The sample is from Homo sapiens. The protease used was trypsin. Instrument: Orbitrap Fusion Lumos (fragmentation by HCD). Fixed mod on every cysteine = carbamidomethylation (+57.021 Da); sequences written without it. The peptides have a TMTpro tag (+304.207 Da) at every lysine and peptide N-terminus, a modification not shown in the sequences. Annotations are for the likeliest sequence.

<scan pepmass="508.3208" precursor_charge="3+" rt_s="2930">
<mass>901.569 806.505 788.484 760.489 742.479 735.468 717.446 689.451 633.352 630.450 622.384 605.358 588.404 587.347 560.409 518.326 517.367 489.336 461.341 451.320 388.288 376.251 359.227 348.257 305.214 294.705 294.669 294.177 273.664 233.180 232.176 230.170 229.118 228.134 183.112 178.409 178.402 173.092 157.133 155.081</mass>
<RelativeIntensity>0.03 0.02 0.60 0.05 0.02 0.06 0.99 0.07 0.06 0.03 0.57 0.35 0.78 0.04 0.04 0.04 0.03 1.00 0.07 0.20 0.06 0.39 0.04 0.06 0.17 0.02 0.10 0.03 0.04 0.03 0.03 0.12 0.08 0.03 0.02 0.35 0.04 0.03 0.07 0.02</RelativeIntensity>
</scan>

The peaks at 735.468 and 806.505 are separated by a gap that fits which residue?
Between the peaks lies a gap of 71.037, matching alanine (A), for which the residue mass is 71.037.

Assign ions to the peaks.
m/z 622.38: y3
m/z 735.47: y4
m/z 806.51: y5
m/z 588.40: b3
m/z 717.45: b4
m/z 788.48: b5
m/z 901.57: b6
m/z 605.36: y3-NH3
m/z 560.41: a3
m/z 689.45: a4
m/z 760.49: a5
m/z 305.21: cleaved tag

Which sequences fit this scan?
LIGEALGKN
Estimated confidence: fairly confident, 95%

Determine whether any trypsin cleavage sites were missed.
1, C-terminal to K8.

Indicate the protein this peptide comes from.
Centrosomal protein of 192 kDa (CEP192, Q8TEP8), residues 2529 to 2537.